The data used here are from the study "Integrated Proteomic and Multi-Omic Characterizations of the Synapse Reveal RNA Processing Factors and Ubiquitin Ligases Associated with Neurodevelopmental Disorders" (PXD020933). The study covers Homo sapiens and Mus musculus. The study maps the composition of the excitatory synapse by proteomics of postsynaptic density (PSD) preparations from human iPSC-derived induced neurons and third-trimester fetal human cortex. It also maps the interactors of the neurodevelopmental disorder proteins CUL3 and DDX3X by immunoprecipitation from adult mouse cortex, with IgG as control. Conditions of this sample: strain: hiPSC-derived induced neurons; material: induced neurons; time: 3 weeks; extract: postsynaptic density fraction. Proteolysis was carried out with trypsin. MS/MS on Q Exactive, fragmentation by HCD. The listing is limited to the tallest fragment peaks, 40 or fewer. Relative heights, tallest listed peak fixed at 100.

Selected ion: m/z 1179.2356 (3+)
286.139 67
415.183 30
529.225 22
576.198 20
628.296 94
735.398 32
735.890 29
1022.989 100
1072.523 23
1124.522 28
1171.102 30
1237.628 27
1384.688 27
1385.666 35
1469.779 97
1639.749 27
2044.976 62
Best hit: (+42.01)-TAAENVC(+57.02)YTLINVPM(+15.99)DSEPPSEISLKNDLEK
Probability correct: 0.60
Measured neutral mass: 3534.685 Da
Labelled peaks: 1022.989 = y(18)++; 1469.779 = y(13)+; 628.296 = b(6)+; 286.139 = b(3)+; 2044.976 = y(18)+; 735.398 = y(13)++; 415.183 = b(4)+; 1072.523 = y(19)++; 529.225 = b(5)+; 576.198 = int PM(+15.99)DSE